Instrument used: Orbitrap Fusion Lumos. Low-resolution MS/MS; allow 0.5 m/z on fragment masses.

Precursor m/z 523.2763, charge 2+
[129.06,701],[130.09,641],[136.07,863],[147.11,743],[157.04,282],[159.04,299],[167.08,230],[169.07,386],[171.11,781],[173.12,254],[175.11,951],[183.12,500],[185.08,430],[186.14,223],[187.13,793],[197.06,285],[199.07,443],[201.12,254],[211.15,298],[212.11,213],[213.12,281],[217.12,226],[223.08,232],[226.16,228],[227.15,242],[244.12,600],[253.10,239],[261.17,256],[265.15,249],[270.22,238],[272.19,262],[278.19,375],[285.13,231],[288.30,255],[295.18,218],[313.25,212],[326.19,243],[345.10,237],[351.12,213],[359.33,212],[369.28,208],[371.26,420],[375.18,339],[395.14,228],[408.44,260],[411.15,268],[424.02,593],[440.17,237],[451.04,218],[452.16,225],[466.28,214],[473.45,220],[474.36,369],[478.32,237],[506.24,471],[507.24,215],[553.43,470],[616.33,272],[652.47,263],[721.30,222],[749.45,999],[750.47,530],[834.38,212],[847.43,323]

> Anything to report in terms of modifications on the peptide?
Yes, namely phosphorylation on S6.

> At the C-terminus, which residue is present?
The residue is arginine (R).

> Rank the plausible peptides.
#1 TPPVLS[Phospho]PVR | almost certain, 99%

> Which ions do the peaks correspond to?
171.11  a2
175.11  y1
199.07  b2
278.19  b3-H2O
326.19  y5++
371.26  y3
395.14  b4
440.17  y4-H3PO4
474.36  parent-H3PO4++
553.43  y5-H3PO4
652.47  y6-H3PO4
749.45  y7-H3PO4
847.43  y7